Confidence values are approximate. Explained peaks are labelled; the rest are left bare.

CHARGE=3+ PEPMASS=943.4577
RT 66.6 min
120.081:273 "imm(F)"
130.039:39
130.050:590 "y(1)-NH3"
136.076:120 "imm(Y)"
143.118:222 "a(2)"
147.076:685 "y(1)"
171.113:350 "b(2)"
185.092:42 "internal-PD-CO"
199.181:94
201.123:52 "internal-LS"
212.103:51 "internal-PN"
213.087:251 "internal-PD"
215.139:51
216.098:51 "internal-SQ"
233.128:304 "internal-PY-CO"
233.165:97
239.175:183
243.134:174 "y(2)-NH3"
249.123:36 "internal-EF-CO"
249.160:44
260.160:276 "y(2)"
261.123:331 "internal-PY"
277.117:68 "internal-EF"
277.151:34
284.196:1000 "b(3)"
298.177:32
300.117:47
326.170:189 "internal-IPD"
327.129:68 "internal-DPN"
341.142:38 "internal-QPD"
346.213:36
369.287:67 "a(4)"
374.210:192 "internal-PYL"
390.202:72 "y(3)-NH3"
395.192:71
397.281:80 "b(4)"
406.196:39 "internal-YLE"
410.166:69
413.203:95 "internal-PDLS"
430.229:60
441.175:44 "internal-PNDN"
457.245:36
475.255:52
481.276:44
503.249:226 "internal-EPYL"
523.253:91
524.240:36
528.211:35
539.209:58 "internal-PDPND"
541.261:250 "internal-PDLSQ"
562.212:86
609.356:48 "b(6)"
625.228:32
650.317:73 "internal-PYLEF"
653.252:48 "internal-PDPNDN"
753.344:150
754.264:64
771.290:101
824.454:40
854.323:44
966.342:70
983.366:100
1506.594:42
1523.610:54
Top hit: GLLIPDLSQPDPNDNSNEPYLEFLQ
Estimated confidence: 0.85
Other contenders: none of these (prob. 0.15)
Mods: none; Molecular formula: C126H190N30O44; Calculated monoisotopic mass: 2827.3552 Da; Precursor mass error: -1.4 ppm; Intensity explained: 77%; Bond coverage: 6 of 24; Peptide ends: one end was not made by the enzyme

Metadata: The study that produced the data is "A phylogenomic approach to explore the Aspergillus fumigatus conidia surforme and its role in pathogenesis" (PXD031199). Trypsin shaving of the conidial surface of four Aspergillus species (A. fumigatus, A. fischeri, A. oerlinghausenensis, A. lentulus) in resting and swollen (4 h germinated) conidia. The aim is to find surface proteins unique to A. fumigatus. Three biological replicates per species. The sample: material: conidial surface peptides (trypsin shaving); medium: potato dextrose agar. Protease used: trypsin. Acquisition instrument: Q Exactive HF.